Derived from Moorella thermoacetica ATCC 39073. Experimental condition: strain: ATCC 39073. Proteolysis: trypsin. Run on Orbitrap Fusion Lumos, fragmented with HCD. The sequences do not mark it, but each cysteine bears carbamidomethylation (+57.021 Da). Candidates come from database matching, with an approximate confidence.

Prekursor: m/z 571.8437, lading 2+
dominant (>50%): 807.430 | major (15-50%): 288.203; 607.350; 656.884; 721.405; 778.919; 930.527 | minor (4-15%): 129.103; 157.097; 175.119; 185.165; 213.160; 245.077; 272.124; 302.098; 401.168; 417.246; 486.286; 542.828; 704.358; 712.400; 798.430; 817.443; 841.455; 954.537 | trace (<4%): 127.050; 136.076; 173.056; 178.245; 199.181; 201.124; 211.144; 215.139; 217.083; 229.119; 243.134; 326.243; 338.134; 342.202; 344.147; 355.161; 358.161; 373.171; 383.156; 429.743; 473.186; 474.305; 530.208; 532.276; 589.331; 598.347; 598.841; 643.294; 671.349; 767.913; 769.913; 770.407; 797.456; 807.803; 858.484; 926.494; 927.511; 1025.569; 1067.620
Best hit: VIIIDDSLVR, probability 90%
Formula: C51H91N13O16
Calculated monoisotopic mass: 1141.6707 Da
Share of listed intensity explained: 15%
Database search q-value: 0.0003
Residues the ladder does not order: V1-I2, S7-V9
Fragment ions:
175.12 → y1
185.17 → a2
213.16 → b2
326.24 → b3
474.31 → y4
589.33 → y5
704.36 → y6
817.44 → y7
930.53 → y8
Likely also present: VGDEVEIIGLRDEIR/3 at m/z 571.64, with b2 157.10, b3 272.12, y2 288.20, b4 401.17, y3 417.25, y4 532.28, y7 858.48